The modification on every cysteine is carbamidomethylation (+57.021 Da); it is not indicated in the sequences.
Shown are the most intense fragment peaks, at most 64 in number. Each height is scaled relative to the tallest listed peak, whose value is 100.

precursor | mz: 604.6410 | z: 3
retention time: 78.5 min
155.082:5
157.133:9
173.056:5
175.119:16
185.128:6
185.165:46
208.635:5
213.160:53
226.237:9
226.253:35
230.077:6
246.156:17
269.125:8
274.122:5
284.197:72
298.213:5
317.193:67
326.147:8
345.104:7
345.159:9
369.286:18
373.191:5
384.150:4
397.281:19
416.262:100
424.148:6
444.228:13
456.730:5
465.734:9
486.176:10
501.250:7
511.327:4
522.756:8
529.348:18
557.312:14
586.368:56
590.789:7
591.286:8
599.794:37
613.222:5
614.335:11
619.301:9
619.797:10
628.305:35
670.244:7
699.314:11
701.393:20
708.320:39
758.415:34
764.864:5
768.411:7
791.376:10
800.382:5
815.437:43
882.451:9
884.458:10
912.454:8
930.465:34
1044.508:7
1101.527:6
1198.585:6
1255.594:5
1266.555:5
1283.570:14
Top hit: VLAICGPGNN(deam)GGDGLVAAR (prob. 99%)
Precursor error: +0.9 ppm
Cleavages seen: 17 of 18
Measured neutral mass: 1810.901 Da
Order not fixed by the main ion series: V1-L2
Annotation:
416.262	y4
284.197	b3
317.193	y3
586.368	y6
213.160	b2
185.165	a2
815.437	y9
708.320	y15^2
599.794	y13^2
628.305	y14^2
930.465	y10
758.415	y8
701.393	y7
397.281	b4
369.286	a4
529.348	y5
246.156	y2
175.119	y1
557.312	b5
1283.570	b14
699.314	y15-18^2
614.335	b6
791.376	y17-18^2
619.797	y14-17^2
619.301	y14-18^2
882.451	b9
157.133	int. LA-28
345.159	int. AIC
465.734	y10^2
269.125	int. PGN
591.286	y13-17^2
326.147	int. GPGN
912.454	y10-18
522.756	y11^2
345.104	int. N(deam)GGD
590.789	y13-18^2
768.411	b8
1044.508	y11
1198.585	y13
230.077	int. NN(deam)
1101.527	y12
185.128	int. LA
155.082	int. GP
173.056	int. N(deam)G
208.635	y4^2
800.382	y17^2
1255.594	y14
764.864	y16^2
274.122	int. IC
456.730	y10-18^2
298.213	int. LAI
384.150	int. PGNN(deam)

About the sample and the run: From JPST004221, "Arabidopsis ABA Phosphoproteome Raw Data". Organism(s): Arabidopsis thaliana. Experimental condition: strain: Col-0; genotype: wild type; material: shoot; treatment: abscisic acid (ABA); dose: 50 µM; time: 90 min; extract: phosphopeptide enrichment (HAMMOC). Peptides were generated by digestion with trypsin. The peptide ions were fragmented by HCD; the mass spectrometer was Q Exactive.